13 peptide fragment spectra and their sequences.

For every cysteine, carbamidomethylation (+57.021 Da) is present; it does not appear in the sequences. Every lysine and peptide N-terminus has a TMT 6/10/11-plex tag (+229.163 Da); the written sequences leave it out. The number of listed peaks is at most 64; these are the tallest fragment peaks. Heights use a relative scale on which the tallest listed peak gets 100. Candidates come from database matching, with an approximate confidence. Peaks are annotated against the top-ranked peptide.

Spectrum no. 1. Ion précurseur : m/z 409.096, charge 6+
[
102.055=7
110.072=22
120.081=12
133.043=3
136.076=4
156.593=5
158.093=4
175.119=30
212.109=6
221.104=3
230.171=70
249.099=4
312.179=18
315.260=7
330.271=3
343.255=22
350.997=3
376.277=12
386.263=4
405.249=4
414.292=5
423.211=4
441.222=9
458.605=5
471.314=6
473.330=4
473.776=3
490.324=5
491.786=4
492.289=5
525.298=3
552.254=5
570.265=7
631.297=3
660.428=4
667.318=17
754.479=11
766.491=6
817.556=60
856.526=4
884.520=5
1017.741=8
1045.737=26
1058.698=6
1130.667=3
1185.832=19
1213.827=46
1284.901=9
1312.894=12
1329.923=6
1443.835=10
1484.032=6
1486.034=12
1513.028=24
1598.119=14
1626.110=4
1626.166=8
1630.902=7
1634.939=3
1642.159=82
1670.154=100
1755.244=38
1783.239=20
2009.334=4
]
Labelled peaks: 175.119 y1, 312.179 y2, 156.593 y2 2+, 441.222 y3, 570.265 y4, 667.318 y5, 1045.737 b3, 1213.827 b5, 1312.894 b6, 1670.154 b7, 1783.239 b8, 2009.334 b10, 158.093 y1-NH3, 423.211 y3-H2O, 212.109 y3-H2O 2+, 552.254 y4-H2O, 1017.741 a3, 1185.832 a5, 1284.901 a6, 1642.159 a7, 1755.244 a8, 102.055 immonium E, 110.072 immonium H, 230.171 whole tag
Rank 1: TKKPAVKLPEEHR (99%)
Elemental formula: C100[13C]16H197N25[15N]4O27 | Share of listed intensity explained: 64% | Bonds covered: 9 of 12 | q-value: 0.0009 | From protein: Ubiquitin carboxyl-terminal hydrolase 8 (USP8, P40818) | Observed mass: 2448.532 Da | Stretches of unproven order: T1-K3, P4-A5

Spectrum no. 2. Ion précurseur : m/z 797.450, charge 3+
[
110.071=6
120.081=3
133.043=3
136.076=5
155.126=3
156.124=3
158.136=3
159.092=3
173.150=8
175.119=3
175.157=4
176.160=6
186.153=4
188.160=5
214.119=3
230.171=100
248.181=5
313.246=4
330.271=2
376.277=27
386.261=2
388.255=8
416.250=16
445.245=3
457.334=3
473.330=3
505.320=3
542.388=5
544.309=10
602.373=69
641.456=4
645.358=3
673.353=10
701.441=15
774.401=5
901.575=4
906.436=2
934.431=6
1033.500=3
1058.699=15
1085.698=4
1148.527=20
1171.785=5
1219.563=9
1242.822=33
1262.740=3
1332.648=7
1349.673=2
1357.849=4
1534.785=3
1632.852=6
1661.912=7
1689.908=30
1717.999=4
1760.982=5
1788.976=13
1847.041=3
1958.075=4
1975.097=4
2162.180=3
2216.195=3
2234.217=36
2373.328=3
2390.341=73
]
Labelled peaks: 376.277 y1, 505.320 y2, 602.373 y3, 701.441 y4, 1058.699 y5, 1171.785 y6, 1242.822 y7, 1357.849 y8, 1717.999 y11, 1847.041 y12, 1975.097 y13, 416.250 b1, 544.309 b2, 673.353 b3, 774.401 b4, 934.431 b5, 1033.500 b6, 1148.527 b7, 1219.563 b8, 1332.648 b9, 1689.908 b10, 1788.976 b11, 1958.075 y13-NH3, 388.255 a1, 645.358 a3, 906.436 a5, 1661.912 a10, 1760.982 a11, 2390.341 precursor, 457.334 int. KV, 542.388 int. AIK, 641.456 int. AIKV, 133.043 immonium C(cam), 159.092 immonium W, 230.171 whole tag
Rank 1: WQETCVDAIKVPEK (99%)
Elemental formula: C99[13C]12H179N22[15N]3O30S | Share of listed intensity explained: 79% | Bonds covered: 13 of 13 | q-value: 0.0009 | From protein: BAR/IMD domain-containing adapter protein 2-like 1 (BAIAP2L1, Q9UHR4) | Observed mass: 2389.328 Da | Stretches of unproven order: none

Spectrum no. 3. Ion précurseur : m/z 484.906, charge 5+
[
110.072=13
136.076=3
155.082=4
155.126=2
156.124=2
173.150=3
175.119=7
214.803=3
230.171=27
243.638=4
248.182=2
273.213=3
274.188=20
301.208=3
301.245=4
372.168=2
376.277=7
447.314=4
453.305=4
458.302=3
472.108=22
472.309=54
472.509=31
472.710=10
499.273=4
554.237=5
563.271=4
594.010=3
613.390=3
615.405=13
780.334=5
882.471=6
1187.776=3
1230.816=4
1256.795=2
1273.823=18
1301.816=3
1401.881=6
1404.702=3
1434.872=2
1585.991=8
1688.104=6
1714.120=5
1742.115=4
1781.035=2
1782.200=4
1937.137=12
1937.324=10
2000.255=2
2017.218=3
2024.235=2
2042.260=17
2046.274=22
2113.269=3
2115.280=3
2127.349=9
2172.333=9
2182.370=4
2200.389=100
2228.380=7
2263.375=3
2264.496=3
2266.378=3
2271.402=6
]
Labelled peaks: 376.277 y1, 447.314 y2, 615.405 y4, 1187.776 b4, 1301.816 b5, 1742.115 b7-CH4SO, 1273.823 a5, 472.108 precursor-CH4SO 5+, 230.171 whole tag, 472.309 precursor-CH4SO 5+ isotope, 472.509 precursor-CH4SO 5+ 2nd isotope, 472.710 precursor-CH4SO 5+ 3rd isotope
Rank 1: NKKENM(+15.99)KPAAK (90%)
Elemental formula: C93[13C]20H195N22[15N]5O27S | Share of listed intensity explained: 35% | Bonds covered: 5 of 10 | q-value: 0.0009 | From protein: Telomere-associated protein RIF1 (RIF1, Q5UIP0) | Observed mass: 2419.494 Da | Stretches of unproven order: N1-E4, M6-K7, P8-A9

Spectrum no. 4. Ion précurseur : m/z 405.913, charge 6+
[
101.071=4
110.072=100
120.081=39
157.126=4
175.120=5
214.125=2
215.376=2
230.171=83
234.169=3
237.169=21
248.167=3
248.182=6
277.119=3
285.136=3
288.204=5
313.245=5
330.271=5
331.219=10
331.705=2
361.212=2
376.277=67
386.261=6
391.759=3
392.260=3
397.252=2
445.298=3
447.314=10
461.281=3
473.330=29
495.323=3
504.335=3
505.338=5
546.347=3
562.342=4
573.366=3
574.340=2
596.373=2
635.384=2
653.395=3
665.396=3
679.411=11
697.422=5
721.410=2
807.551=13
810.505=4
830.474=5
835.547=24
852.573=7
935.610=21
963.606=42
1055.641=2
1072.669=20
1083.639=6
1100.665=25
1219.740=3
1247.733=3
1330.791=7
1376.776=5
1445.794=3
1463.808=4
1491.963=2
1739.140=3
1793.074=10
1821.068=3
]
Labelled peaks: 376.277 y1, 473.330 y2, 237.169 y2 2+, 1330.791 y7, 331.219 b1, 835.547 b3, 963.606 b4, 1100.665 b5, 1247.733 b6, 1376.776 b7, 1463.808 b8, 1821.068 b9, 1083.639 b5-NH3, 1445.794 b8-H2O, 807.551 a3, 935.610 a4, 1072.669 a5, 1219.740 a6, 1793.074 a9, 277.119 int. FE, 285.136 int. HF, 445.298 int. SK, 495.323 int. KH, 505.338 int. FK, 574.340 int. ESK, 679.411 int. SKHP, 721.410 int. FESK, 101.071 immonium Q, 110.072 immonium H, 120.081 immonium F, 230.171 whole tag
Rank 1: TFKQHFESKHPK (99%)
Elemental formula: C102[13C]16H184N24[15N]4O26 | Share of listed intensity explained: 82% | Bonds covered: 10 of 11 | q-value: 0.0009 | From protein: Zinc finger protein 706 (ZNF706, Q9Y5V0) | Observed mass: 2429.434 Da | Stretches of unproven order: F2-K3

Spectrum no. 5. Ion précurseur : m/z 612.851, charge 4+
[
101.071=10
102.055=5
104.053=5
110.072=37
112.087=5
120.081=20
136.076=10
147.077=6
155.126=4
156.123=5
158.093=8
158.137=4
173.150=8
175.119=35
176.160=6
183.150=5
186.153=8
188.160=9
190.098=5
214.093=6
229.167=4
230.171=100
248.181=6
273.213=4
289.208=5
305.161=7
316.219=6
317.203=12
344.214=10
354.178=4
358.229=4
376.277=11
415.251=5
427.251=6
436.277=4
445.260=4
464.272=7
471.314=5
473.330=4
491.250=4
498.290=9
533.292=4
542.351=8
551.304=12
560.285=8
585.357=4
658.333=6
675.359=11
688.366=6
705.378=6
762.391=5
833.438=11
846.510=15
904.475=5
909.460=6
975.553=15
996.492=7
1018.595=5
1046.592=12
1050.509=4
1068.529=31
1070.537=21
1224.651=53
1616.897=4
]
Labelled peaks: 175.119 y1, 344.214 b1, 491.250 b2, 675.359 b4, 158.093 y1-NH3, 427.251 b2-CH4SO, 498.290 b3-CH4SO, 658.333 b4-NH3, 316.219 a1, 101.071 immonium Q, 102.055 immonium E, 104.053 immonium M, 112.087 immonium R-NH3, 230.171 whole tag
Rank 1: NM(+15.99)AIQQELEKEKQR (90%)
Elemental formula: C96[13C]12H185N26[15N]3O32S | Share of listed intensity explained: 32% | Bonds covered: 4 of 13 | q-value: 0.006 | From protein: STAM-binding protein (STAMBP, O95630) | Observed mass: 2447.375 Da | Stretches of unproven order: A3-I4, Q5-Q13

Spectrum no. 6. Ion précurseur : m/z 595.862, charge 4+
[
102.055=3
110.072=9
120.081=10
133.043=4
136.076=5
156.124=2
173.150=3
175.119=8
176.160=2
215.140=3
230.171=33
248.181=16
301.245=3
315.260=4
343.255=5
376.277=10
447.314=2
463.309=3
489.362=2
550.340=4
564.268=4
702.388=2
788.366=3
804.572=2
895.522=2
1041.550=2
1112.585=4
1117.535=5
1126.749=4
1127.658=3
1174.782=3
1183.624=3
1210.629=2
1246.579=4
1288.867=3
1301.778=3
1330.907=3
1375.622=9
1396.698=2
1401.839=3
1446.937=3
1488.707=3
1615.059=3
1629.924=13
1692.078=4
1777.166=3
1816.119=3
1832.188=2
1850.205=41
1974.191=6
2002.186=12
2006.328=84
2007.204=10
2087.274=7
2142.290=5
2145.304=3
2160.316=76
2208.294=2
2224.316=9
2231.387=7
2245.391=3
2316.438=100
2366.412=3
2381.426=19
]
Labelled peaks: 376.277 y1, 447.314 y2, 804.572 y3, 343.255 b1, 702.388 b4, 1301.778 b7, 1615.059 y8-CH4SO, 1974.191 y11-CH4SO, 315.260 a1, 102.055 immonium E, 230.171 whole tag
Rank 1: LTEELKEQM(+15.99)KAK (90%)
Elemental formula: C94[13C]16H190N20[15N]4O30S | Share of listed intensity explained: 12% | Bonds covered: 6 of 11 | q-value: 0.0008 | From protein: Structural maintenance of chromosomes protein 1A (SMC1A, Q14683) | Observed mass: 2379.419 Da | Stretches of unproven order: T2-E4, L5-E7, Q8-M9

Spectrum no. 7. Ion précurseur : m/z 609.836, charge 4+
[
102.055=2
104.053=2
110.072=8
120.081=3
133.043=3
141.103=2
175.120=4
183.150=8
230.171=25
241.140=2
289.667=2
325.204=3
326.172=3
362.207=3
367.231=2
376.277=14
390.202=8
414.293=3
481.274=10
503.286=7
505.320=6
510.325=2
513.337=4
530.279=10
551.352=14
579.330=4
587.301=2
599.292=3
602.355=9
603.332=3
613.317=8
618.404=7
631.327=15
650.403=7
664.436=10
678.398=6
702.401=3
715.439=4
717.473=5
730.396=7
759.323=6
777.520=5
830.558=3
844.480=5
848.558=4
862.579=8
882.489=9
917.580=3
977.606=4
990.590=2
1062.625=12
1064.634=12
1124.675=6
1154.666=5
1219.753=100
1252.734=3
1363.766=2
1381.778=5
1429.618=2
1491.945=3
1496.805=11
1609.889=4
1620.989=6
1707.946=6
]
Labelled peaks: 376.277 y1, 505.320 y2, 862.579 y3, 977.606 y4, 1124.675 y5, 1252.734 y6, 1381.778 y7, 1496.805 y8, 1609.889 y9, 530.279 b3, 631.327 b4, 730.396 b5, 1363.766 y7-H2O, 613.317 b4-H2O, 603.332 a4, 702.401 a5, 326.172 int. PID, 102.055 immonium E, 120.081 immonium F, 230.171 whole tag
Rank 1: NGETVPIDEQFDKEK (99%)
Elemental formula: C99[13C]12H177N22[15N]3O35 | Share of listed intensity explained: 30% | Bonds covered: 12 of 14 | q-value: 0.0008 | From protein: Kinesin-1 heavy chain (KIF5B, P33176) | Observed mass: 2435.315 Da | Stretches of unproven order: N1-E3

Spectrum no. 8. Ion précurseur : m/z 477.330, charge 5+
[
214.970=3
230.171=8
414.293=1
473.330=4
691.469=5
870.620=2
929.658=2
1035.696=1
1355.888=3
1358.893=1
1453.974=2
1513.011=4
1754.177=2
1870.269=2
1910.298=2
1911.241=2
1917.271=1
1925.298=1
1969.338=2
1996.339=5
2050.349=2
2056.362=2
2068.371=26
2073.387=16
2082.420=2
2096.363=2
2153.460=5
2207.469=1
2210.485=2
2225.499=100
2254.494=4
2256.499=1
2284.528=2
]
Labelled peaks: 473.330 y2, 929.658 y4, 1513.011 y7, 1870.269 y8, 1969.338 y9, 2082.420 y10, 414.293 b2, 870.620 b4, 1453.974 b7, 1910.298 b9, 230.171 whole tag
Rank 1: ALVKPKEVKPK (90%)
Elemental formula: C98[13C]20H205N20[15N]5O24 | Share of listed intensity explained: 14% | Bonds covered: 6 of 10 | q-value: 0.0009 | From protein: Large ribosomal subunit protein eL29 (RPL29, P47914) | Observed mass: 2381.614 Da | Stretches of unproven order: P5-E7, V8-K9, P10-K11

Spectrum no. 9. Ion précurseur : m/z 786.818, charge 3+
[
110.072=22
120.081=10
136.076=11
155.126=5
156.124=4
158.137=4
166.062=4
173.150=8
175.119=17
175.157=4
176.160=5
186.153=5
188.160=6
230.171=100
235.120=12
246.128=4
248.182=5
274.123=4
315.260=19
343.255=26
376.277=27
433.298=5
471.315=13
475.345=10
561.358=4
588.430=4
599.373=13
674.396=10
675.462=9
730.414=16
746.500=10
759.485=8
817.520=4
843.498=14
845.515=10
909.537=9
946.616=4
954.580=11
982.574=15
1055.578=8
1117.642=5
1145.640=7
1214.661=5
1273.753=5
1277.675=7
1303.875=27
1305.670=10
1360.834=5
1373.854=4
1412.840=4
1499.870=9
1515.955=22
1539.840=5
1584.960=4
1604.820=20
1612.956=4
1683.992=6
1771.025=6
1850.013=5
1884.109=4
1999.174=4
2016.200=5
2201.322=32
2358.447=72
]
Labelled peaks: 376.277 y1, 475.345 y2, 588.430 y3, 675.462 y4, 746.500 y5, 946.616 y7, 1303.875 y8, 1515.955 y10, 2016.200 y14, 343.255 b1, 471.315 b2, 599.373 b3, 730.414 b4, 843.498 b5, 1055.578 b7, 1412.840 b8, 1499.870 b9, 1612.956 b10, 1683.992 b11, 1771.025 b12, 1884.109 b13, 1999.174 y14-NH3, 315.260 a1, 1584.960 a10, 2358.447 precursor, 230.171 whole tag
Rank 1: IQQMLPDKSIASLVK (99%)
Elemental formula: C98[13C]12H191N22[15N]3O28S | Share of listed intensity explained: 58% | Bonds covered: 13 of 14 | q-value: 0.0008 | From protein: REST corepressor 1 (RCOR1, Q9UKL0) | Observed mass: 2357.432 Da | Stretches of unproven order: P6-D7

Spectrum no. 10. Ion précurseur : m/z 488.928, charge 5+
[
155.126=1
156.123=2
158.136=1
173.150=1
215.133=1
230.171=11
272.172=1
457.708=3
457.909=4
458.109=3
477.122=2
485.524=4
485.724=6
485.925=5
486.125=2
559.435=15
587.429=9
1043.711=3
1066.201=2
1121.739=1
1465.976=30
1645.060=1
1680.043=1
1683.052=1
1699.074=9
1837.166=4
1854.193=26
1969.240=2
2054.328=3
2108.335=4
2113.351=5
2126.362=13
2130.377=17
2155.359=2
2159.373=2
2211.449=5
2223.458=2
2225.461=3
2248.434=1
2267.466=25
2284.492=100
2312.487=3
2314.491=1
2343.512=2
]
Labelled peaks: 272.172 y2, 1043.711 y5, 1854.193 y10, 587.429 b1, 1837.166 y10-NH3, 559.435 a1, 485.524 precursor-NH3 5+, 230.171 whole tag, 485.724 precursor-NH3 5+ isotope, 485.925 precursor-NH3 5+ 2nd isotope, 486.125 precursor-NH3 5+ 3rd isotope
Rank 1: KPLNKEGKKPR (90%)
Elemental formula: C97[13C]20H203N24[15N]5O25 | Share of listed intensity explained: 25% | Bonds covered: 3 of 10 | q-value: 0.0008 | From protein: Small ribosomal subunit protein eS6 (RPS6, P62753) | Observed mass: 2439.604 Da | Stretches of unproven order: P2-E6, G7-K9, P10-R11

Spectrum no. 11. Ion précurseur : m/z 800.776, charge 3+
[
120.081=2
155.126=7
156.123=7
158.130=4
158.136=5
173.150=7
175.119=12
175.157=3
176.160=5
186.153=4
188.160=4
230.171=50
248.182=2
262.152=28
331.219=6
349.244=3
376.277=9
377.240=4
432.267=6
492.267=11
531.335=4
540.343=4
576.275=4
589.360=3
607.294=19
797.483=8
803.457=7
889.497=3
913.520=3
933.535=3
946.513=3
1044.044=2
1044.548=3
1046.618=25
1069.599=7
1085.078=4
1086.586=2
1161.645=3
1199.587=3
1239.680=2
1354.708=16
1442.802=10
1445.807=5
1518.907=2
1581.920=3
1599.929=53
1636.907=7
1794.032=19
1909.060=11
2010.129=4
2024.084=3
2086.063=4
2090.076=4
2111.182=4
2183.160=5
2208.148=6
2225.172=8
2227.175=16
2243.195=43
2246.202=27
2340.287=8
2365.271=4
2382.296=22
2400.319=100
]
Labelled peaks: 175.119 y1, 262.152 y2, 576.275 y5, 933.535 y6, 1046.618 y7, 1161.645 y8, 1518.907 y9, 1794.032 y11, 1909.060 y12, 2024.084 y13, 377.240 b1, 492.267 b2, 607.294 b3, 1239.680 b6, 1354.708 b7, 2010.129 b11, 946.513 y12-NH3 2+, 349.244 a1, 2400.319 precursor, 120.081 immonium F, 230.171 whole tag
Rank 1: FDDFQKDLKANESR (99%)
Elemental formula: C98[13C]12H173N24[15N]3O32 | Share of listed intensity explained: 48% | Bonds covered: 11 of 13 | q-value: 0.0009 | From protein: Spectrin alpha chain, non-erythrocytic 1 (SPTAN1, Q13813) | Observed mass: 2399.306 Da | Stretches of unproven order: F4-Q5, A10-N11

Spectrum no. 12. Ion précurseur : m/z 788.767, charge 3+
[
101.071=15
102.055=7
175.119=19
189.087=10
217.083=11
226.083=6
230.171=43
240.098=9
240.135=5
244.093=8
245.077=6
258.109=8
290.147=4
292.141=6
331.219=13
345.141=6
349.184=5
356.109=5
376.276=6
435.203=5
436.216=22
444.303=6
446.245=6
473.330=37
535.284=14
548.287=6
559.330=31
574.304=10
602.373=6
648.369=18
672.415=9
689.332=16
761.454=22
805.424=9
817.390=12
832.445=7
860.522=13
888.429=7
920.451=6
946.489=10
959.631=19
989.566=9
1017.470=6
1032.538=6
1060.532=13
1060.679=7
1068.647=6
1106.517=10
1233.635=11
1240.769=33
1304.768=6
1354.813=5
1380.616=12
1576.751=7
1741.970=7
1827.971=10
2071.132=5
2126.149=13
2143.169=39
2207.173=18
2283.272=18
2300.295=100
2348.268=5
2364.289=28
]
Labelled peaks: 376.276 y1, 473.330 y2, 602.373 y3, 959.631 y4, 1060.679 y5, 1304.768 y7, 331.219 b1, 444.303 b2, 559.330 b3, 672.415 b4, 832.445 b5, 946.489 b6, 1060.532 b7, 1240.769 y7-CH4SO, 1354.813 y8-CH4SO, 1741.970 y11-CH4SO, 1827.971 b12-CH4SO, 1032.538 a7, 2364.289 precursor, 102.055 immonium E, 230.171 whole tag
Rank 1: TIDLCNNPM(+15.99)TKEPK (99%)
Elemental formula: C93[13C]12H177N22[15N]3O31S2 | Share of listed intensity explained: 36% | Bonds covered: 12 of 13 | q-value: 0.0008 | From protein: UDP-glucose:glycoprotein glucosyltransferase 1 (UGGT1, Q9NYU2) | Observed mass: 2363.279 Da | Stretches of unproven order: P8-M9

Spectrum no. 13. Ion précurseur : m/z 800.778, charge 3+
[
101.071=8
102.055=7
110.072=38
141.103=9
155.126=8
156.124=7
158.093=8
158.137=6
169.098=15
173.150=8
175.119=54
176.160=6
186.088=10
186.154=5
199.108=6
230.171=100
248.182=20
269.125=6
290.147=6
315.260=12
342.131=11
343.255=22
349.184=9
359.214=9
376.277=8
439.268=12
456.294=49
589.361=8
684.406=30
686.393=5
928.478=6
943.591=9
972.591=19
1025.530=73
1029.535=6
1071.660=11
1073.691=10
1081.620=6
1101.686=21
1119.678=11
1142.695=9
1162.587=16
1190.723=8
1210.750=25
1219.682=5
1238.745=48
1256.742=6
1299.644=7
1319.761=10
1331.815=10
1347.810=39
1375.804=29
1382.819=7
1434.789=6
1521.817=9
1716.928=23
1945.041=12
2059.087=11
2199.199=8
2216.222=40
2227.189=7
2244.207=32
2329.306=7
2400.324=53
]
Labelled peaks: 175.119 y1, 456.294 y4, 684.406 y6, 928.478 y8, 1025.530 y9, 1162.587 y10, 1299.644 y11, 1029.535 y15 2+, 343.255 b1, 1101.686 b5, 1238.745 b6, 1375.804 b7, 1716.928 b10, 1945.041 b12, 158.093 y1-NH3, 439.268 y4-NH3, 315.260 a1, 1073.691 a5, 1210.750 a6, 1347.810 a7, 2400.324 precursor, 141.103 int. PA-CO, 169.098 int. PA, 342.131 int. PED, 102.055 immonium E, 110.072 immonium H, 230.171 whole tag
Rank 1: LWNTKHHPEDVEPALR (99%)
Elemental formula: C103[13C]8H172N28[15N]2O29 | Share of listed intensity explained: 67% | Bonds covered: 8 of 15 | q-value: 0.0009 | From protein: Aldo-keto reductase family 1 member A1 (AKR1A1, P14550) | Observed mass: 2399.312 Da | Stretches of unproven order: W2-K5, E9-D10, V11-E12, P13-L15

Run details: The sample originates from Homo sapiens. The peptides result from digestion with trypsin. What were the spectra measured on? Q Exactive HF-X. Multiply charged fragments may be listed at their singly charged m/z, since the data were charge-deconvoluted.